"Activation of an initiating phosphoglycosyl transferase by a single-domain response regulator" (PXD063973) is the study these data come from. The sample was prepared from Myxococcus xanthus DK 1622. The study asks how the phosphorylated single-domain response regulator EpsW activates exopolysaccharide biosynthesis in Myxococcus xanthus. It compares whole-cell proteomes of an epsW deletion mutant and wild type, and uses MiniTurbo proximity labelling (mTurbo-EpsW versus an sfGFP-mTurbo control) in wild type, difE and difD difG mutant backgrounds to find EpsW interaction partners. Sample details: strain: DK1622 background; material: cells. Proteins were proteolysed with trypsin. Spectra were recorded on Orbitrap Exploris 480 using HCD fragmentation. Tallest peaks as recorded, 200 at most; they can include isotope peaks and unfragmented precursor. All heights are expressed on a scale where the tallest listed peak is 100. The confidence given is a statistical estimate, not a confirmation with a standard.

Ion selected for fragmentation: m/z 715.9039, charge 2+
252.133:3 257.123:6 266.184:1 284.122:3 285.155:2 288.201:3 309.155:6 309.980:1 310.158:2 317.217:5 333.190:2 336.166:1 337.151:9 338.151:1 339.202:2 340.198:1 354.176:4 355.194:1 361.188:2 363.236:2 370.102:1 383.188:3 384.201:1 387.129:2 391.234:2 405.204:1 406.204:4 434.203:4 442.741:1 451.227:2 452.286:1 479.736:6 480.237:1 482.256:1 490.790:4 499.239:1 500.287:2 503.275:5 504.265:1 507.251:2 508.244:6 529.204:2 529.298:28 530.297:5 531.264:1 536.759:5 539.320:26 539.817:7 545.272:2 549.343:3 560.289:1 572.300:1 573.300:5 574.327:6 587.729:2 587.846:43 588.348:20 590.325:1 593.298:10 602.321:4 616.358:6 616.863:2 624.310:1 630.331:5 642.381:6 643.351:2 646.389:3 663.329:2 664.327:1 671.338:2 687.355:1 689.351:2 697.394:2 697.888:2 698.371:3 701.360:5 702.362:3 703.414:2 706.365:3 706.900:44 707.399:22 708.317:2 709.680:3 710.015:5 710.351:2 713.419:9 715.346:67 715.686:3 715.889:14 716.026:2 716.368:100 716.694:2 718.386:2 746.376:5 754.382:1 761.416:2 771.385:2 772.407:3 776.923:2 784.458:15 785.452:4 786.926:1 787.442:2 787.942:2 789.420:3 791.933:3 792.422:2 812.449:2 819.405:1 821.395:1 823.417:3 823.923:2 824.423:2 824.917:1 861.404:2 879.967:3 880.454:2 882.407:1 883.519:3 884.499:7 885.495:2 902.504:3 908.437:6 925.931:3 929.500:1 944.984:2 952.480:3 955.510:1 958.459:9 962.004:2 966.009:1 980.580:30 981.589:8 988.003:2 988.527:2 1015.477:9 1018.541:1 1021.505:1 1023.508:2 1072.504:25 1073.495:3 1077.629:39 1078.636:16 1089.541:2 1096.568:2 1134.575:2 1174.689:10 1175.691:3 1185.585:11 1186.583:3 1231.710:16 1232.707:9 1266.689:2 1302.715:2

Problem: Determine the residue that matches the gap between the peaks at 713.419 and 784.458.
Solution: Gap: 71.039 | Match: alanine (A) | Residue mass: 71.037

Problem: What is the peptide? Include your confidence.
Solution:
  QAGPPPVAAIPDAVK	confident, 99%

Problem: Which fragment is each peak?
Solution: 252.133 -> GPP internal | 257.123 -> b3 | 284.122 -> PDA internal | 317.217 -> y3 | 336.166 -> b4-H2O | 337.151 -> b4-NH3 | 338.151 -> b4-NH3+i | 339.202 -> PVAA internal | 354.176 -> b4 | 391.234 -> PPPV internal | 434.203 -> b5-NH3 | 451.227 -> b5 | 452.286 -> PVAAI internal | 490.790 -> y10^2 | 529.298 -> y5 | 531.264 -> b6-NH3 | 539.320 -> y11^2 | 539.817 -> y11^2+i | 549.343 -> PPVAAI internal | 587.846 -> y12^2 | 588.348 -> y12^2+i | 616.358 -> y13^2 | 616.863 -> y13^2+i | 630.331 -> b7-NH3 | 642.381 -> y6 | 643.351 -> y14-NH3^2 | 701.360 -> b8-NH3 | 702.362 -> b8-NH3+i | 706.900 -> precursor-H2O^2 | 707.399 -> precursor-H2O^2+i | 713.419 -> y7 | 718.386 -> b8 | 772.407 -> b9-NH3 | 784.458 -> y8 | 789.420 -> b9 | 883.519 -> y9 | 884.499 -> b10-H2O | 885.495 -> b10-H2O+i | 902.504 -> b10 | 980.580 -> y10 | 981.589 -> y10+i | 1077.629 -> y11 | 1078.636 -> y11+i | 1096.568 -> b12-H2O | 1174.689 -> y12 | 1175.691 -> y12+i | 1231.710 -> y13 | 1232.707 -> y13+i | 1266.689 -> b14-H2O | 1302.715 -> y14

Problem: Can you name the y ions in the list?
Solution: y3, y5, y6, y7, y8, y9, y10, y11, y12, y13 and y14.

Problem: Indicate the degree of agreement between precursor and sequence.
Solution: The mass error is +0.2 ppm, as the calculated m/z is 715.9037.

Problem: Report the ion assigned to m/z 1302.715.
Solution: The signal at m/z 1302.715 corresponds to y14, namely the last 14 residues (AGPPPVAAIPDAVK), charge 1+.

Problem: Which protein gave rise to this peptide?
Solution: Adventurous gliding motility protein (MXAN_2915, Q1D897), residues 341 to 355.